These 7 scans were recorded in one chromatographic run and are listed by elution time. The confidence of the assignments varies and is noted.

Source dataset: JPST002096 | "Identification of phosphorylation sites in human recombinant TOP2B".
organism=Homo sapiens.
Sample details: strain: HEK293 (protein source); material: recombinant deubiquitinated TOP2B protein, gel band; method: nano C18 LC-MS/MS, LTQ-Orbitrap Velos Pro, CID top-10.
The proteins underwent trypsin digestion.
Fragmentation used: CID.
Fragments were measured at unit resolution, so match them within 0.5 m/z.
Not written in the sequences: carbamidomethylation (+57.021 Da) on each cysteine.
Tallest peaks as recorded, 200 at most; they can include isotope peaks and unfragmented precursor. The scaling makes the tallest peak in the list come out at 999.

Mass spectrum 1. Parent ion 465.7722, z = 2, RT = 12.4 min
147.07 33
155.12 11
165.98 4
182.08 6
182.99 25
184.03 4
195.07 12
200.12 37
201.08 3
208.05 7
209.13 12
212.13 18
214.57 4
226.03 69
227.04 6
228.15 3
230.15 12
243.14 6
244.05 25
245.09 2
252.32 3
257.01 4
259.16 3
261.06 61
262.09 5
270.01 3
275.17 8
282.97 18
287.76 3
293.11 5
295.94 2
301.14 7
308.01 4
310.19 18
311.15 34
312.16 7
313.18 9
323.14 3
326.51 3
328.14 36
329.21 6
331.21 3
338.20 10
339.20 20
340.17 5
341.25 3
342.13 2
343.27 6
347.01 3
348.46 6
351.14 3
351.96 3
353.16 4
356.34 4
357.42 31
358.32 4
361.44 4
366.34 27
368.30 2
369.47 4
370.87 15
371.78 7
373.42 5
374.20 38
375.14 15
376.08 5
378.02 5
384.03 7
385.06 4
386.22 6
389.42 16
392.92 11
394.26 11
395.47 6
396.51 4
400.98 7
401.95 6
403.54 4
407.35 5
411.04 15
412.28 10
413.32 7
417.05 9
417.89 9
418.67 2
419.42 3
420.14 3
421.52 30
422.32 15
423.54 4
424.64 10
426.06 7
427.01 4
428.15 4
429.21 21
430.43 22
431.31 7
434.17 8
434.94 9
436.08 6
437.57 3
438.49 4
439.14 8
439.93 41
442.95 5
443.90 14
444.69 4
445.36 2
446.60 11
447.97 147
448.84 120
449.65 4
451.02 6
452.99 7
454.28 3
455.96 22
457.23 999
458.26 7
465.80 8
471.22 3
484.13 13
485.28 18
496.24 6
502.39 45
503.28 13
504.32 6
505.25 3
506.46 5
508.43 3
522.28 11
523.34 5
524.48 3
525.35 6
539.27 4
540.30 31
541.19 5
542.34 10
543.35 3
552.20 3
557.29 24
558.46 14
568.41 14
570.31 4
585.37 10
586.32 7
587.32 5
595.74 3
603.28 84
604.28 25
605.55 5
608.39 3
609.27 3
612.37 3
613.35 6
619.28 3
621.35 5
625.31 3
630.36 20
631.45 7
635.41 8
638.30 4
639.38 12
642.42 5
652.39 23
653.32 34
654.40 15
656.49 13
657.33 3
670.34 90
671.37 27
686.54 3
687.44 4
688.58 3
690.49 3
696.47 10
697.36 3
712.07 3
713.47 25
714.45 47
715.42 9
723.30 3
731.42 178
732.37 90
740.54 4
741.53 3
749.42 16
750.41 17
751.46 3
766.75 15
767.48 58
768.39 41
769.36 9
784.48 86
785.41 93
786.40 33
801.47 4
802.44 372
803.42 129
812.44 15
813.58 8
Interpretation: KAQTQLNK
ID confidence: 0.99
Not ruled out: n/a
Labelled peaks: 147.07 = y1, 261.06 = y2, 374.20 = y3, 502.39 = y4, 603.28 = y5, 731.42 = y6, 366.34 = y6 2+, 802.44 = y7, 200.12 = b2, 328.14 = b3, 429.21 = b4, 557.29 = b5, 670.34 = b6, 784.48 = b7, 244.05 = y2-NH3, 785.41 = y7-NH3, 182.99 = b2-NH3, 311.15 = b3-NH3, 540.30 = b5-NH3, 652.39 = b6-H2O, 653.32 = b6-NH3, 457.23 = parent-H2O 2+, 503.28 = y4 13C, 541.19 = b5-NH3 13C, 604.28 = y5 13C, 654.40 = b6-NH3 13C, 671.37 = b6 13C, 732.37 = y6 13C, 786.40 = y7-NH3 13C, 803.42 = y7 13C

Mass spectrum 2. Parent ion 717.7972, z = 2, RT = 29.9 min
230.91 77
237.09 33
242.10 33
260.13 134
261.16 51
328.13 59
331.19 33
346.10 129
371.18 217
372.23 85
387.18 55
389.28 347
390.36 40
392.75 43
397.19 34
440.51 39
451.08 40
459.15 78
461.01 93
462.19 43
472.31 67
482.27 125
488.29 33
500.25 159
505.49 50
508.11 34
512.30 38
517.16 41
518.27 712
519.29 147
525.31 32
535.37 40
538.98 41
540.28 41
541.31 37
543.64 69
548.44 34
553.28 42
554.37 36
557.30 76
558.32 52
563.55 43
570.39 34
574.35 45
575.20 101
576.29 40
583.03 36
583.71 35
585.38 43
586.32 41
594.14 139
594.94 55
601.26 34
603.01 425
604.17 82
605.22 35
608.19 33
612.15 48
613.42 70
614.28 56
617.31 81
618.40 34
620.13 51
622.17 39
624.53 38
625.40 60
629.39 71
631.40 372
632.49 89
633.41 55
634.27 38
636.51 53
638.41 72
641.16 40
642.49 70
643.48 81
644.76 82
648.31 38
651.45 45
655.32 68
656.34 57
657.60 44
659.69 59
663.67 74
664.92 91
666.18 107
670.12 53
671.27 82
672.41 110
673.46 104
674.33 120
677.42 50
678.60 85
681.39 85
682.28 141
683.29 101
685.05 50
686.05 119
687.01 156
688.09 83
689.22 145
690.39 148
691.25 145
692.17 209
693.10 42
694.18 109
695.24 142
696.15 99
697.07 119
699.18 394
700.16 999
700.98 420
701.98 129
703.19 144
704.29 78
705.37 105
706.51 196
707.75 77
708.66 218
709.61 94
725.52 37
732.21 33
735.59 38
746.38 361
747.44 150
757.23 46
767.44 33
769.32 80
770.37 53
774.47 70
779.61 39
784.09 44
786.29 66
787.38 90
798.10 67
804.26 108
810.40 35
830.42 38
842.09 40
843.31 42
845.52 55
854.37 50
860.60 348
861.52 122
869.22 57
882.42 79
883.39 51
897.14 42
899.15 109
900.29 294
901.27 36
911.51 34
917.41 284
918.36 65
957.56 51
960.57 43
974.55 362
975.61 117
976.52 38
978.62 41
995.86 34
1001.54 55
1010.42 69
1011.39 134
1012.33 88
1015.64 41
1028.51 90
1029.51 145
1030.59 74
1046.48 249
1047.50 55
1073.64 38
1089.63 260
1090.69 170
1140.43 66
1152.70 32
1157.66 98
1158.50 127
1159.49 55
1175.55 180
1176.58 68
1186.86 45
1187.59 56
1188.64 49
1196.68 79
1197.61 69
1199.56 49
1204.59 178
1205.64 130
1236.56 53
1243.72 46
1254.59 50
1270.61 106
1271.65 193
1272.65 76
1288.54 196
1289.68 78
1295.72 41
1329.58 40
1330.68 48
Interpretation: DDDDNNDLEELK
ID confidence: 0.99
Not ruled out: n/a
Labelled peaks: 260.13 = y2, 389.28 = y3, 518.27 = y4, 631.40 = y5, 746.38 = y6, 860.60 = y7, 974.55 = y8, 1089.63 = y9, 1204.59 = y10, 603.01 = y10 2+, 346.10 = b3, 461.01 = b4, 575.20 = b5, 689.22 = b6, 804.26 = b7, 917.41 = b8, 1046.48 = b9, 1175.55 = b10, 1288.54 = b11, 328.13 = b3-H2O, 557.30 = b5-H2O, 671.27 = b6-H2O, 786.29 = b7-H2O, 900.29 = b8-NH3, 1158.50 = b10-NH3, 1270.61 = b11-H2O, 390.36 = y3 13C, 519.29 = y4 13C, 576.29 = b5 13C, 632.49 = y5 13C, 747.44 = y6 13C, 861.52 = y7 13C, 901.27 = b8-NH3 13C, 918.36 = b8 13C, 975.61 = y8 13C, 1047.50 = b9 13C, 1090.69 = y9 13C, 1159.49 = b10-NH3 13C, 1176.58 = b10 13C, 1205.64 = y10 13C, 1289.68 = b11 13C

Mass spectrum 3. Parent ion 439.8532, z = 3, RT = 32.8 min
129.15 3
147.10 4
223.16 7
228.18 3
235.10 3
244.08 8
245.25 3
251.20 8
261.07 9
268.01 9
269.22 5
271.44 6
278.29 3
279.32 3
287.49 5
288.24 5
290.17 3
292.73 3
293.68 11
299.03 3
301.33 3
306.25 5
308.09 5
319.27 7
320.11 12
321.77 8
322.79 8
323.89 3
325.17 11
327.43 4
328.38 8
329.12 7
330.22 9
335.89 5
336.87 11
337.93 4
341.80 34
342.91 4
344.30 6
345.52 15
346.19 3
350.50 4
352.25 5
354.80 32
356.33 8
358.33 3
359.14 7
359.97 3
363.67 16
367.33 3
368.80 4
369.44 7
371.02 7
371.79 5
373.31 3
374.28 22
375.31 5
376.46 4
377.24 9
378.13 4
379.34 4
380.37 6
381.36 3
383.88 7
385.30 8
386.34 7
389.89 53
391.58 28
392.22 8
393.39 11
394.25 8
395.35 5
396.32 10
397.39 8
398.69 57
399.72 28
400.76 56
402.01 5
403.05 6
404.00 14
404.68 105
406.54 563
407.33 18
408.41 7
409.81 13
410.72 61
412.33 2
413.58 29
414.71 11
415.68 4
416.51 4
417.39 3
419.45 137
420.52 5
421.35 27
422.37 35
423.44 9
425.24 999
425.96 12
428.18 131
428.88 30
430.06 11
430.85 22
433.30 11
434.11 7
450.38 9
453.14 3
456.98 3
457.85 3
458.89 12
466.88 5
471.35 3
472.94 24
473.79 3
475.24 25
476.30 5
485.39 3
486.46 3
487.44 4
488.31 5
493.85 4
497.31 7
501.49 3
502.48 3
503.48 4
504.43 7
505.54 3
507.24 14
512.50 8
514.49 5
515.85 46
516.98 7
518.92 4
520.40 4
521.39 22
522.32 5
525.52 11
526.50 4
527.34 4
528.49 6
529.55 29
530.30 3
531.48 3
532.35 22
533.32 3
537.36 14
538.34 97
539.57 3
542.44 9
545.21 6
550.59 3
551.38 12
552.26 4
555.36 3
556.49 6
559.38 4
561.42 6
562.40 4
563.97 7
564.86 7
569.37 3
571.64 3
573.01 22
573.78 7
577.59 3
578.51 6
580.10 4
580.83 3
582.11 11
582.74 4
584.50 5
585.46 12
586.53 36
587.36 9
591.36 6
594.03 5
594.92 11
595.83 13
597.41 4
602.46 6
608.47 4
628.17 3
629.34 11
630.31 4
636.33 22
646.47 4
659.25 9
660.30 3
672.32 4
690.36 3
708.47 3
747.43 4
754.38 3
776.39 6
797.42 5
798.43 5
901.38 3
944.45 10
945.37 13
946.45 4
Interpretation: HLTYNDFINK, carrying an iron(III) ion in place of three protons (+52.911 Da) at an undetermined site
ID confidence: 0.25
Not ruled out: n/a
Labelled peaks: 374.28 = y3, 521.39 = y4, 472.94 = b7 2+, 586.53 = b9 2+, 375.31 = y3 13C, 522.32 = y4 13C

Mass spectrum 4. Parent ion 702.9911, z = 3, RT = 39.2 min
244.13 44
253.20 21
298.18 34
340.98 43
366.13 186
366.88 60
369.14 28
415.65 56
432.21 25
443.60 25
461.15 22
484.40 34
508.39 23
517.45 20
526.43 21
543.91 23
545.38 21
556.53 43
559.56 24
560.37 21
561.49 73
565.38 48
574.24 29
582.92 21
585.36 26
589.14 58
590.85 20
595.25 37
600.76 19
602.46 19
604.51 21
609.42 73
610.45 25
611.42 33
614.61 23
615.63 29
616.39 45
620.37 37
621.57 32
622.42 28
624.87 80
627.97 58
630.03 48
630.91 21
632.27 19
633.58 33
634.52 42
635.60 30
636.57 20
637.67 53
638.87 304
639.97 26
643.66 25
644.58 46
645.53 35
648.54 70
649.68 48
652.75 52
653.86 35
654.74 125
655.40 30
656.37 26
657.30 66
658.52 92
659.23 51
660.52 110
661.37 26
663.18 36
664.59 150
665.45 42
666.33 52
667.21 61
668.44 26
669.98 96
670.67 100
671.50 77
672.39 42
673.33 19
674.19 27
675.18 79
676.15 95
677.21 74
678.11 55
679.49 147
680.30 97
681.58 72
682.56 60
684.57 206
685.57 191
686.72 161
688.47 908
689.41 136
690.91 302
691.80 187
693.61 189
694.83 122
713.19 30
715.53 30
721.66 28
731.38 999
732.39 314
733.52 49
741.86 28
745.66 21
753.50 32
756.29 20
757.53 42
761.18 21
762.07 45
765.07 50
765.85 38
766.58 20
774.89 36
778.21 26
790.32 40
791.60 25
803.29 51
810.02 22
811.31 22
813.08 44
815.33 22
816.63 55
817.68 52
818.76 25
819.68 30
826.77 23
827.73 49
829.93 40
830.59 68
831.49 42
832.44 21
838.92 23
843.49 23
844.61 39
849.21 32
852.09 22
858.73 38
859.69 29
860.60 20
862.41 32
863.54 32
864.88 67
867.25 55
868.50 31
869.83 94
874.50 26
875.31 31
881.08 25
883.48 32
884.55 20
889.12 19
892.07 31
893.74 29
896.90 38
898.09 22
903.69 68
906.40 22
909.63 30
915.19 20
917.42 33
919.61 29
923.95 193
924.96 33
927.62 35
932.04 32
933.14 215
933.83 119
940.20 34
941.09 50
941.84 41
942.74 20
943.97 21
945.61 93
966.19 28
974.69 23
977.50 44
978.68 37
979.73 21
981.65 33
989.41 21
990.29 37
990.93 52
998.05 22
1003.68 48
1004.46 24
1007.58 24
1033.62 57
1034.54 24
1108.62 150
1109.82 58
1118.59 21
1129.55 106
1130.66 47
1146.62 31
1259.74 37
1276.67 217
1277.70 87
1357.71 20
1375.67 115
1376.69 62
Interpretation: ASPITNDGEDEFVPSDGLDK isolated at M+1
ID confidence: 0.90
Not ruled out: n/a
Labelled peaks: 731.38 = y7, 676.15 = y12 2+, 869.83 = y16 2+, 1129.55 = b11, 1276.67 = b12, 638.87 = b12 2+, 1375.67 = b13, 688.47 = b13 2+, 679.49 = b13-H2O 2+, 732.39 = y7 13C, 1130.66 = b11 13C, 1277.70 = b12 13C, 1376.69 = b13 13C

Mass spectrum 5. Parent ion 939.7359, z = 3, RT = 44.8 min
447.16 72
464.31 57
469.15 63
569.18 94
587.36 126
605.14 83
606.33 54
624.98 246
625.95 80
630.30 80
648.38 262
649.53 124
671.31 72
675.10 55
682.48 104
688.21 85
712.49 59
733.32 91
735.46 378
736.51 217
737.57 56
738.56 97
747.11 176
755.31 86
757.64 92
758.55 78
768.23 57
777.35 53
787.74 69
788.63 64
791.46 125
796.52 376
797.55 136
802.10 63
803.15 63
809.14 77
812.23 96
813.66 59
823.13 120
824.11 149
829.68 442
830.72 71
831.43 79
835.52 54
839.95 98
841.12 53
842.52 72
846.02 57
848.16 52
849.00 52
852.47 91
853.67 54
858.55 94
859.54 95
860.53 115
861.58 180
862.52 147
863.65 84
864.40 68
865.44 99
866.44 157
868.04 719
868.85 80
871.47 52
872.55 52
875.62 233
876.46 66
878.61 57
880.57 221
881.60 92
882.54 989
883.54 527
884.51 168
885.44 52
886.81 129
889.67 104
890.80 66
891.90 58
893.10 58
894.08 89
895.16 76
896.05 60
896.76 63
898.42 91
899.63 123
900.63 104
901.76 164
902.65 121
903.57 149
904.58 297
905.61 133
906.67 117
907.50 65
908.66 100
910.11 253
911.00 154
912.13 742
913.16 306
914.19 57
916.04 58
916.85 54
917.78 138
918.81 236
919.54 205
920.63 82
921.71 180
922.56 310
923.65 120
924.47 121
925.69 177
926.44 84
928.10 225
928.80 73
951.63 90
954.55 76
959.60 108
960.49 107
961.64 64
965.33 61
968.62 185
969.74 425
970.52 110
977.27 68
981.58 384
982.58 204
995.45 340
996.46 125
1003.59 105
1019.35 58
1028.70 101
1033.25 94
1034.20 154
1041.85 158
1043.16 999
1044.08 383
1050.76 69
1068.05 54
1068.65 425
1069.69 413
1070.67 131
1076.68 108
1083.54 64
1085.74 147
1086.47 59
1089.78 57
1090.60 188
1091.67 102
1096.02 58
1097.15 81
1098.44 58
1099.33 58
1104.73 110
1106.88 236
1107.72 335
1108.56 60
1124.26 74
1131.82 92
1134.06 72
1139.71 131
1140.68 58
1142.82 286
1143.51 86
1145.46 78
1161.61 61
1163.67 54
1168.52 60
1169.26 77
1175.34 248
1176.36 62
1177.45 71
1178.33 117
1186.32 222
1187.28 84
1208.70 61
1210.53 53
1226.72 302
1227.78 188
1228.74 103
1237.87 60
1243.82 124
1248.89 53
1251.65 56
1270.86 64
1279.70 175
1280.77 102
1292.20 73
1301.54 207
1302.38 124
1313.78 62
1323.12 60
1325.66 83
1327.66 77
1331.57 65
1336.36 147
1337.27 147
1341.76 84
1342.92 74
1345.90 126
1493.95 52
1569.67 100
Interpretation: none found

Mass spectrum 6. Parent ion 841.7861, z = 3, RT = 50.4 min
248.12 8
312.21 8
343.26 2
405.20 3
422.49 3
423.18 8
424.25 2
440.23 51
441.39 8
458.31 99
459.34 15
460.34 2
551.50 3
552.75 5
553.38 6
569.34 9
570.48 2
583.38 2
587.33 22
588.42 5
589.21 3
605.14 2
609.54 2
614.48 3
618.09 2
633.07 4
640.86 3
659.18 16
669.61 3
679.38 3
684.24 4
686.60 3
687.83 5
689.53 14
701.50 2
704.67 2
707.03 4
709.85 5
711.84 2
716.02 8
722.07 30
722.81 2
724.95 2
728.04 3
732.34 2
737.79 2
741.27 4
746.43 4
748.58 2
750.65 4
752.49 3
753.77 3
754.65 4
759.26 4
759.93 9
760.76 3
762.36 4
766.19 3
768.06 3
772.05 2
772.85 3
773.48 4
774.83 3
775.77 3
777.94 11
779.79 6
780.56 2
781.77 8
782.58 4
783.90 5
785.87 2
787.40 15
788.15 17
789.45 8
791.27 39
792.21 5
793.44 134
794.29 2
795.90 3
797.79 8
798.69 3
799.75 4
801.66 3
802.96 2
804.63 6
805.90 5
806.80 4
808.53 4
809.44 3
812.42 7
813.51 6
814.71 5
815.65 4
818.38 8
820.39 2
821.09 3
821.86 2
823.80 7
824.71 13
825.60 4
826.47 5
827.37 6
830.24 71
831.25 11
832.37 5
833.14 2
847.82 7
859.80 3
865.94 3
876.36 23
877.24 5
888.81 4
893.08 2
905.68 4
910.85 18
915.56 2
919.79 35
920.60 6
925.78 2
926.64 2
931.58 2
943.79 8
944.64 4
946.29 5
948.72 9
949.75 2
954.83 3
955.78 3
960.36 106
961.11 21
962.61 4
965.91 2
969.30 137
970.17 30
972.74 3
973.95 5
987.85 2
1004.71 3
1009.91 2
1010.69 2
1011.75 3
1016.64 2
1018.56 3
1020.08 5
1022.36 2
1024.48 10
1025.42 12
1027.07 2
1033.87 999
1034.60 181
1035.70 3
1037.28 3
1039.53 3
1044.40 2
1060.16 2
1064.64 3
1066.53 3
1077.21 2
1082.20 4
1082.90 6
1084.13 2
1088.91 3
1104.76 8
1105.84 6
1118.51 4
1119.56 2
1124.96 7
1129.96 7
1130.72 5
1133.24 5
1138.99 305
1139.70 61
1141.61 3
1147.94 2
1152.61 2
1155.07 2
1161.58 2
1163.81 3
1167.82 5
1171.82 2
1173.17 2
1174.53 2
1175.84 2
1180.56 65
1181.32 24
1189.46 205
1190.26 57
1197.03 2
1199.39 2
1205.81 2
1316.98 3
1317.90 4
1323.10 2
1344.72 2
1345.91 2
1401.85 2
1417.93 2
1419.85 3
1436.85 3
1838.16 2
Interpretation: TQLEHILLRPDTYIGSVEPLTQ
ID confidence: 0.99
Not ruled out: n/a
Labelled peaks: 458.31 = y4, 587.33 = y5, 830.24 = y8, 791.27 = b13 2+, 876.36 = b15 2+, 919.79 = b16 2+, 969.30 = b17 2+, 1033.87 = b18 2+, 1138.99 = b20 2+, 793.44 = b21 3+, 440.23 = y4-H2O, 960.36 = b17-H2O 2+ or b17-NH3 2+, 1189.46 = b21 2+ or y11-H2O, 441.39 = y4-H2O 13C, 459.34 = y4 13C, 588.42 = y5 13C, 831.25 = y8 13C

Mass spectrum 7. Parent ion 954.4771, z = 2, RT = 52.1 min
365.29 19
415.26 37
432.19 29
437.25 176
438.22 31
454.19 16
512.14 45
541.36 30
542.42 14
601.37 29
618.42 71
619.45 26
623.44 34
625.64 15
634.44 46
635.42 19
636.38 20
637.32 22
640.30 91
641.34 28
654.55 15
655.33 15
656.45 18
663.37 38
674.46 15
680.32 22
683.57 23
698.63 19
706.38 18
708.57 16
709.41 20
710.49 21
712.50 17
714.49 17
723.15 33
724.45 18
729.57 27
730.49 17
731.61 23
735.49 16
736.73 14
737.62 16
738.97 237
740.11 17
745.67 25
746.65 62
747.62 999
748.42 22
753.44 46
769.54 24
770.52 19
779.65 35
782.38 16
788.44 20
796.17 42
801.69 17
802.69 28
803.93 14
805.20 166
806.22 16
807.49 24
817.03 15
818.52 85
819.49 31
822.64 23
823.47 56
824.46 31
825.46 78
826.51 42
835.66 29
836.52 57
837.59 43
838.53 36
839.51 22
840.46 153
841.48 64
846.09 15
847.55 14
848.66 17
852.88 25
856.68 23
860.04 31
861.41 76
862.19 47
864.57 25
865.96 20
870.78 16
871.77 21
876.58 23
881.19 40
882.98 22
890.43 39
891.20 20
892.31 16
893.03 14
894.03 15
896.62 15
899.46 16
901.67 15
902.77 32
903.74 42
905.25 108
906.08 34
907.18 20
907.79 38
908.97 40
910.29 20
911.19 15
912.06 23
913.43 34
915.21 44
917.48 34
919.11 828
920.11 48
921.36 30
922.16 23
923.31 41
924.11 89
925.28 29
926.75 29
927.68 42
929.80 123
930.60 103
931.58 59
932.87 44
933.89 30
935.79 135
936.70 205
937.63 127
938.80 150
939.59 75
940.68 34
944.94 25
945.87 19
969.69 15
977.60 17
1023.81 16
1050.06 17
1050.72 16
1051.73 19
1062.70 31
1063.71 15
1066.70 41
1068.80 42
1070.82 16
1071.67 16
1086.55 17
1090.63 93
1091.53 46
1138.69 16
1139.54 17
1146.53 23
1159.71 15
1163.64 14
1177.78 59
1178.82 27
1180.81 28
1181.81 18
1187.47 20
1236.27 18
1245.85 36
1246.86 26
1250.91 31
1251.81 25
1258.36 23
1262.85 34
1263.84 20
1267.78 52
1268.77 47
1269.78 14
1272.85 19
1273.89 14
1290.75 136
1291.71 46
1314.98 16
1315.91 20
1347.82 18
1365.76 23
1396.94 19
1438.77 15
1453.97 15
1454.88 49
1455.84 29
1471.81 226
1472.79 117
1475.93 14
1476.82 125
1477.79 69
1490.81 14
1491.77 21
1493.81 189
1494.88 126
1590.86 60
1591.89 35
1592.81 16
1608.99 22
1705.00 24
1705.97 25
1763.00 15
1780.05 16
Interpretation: no peptide assigned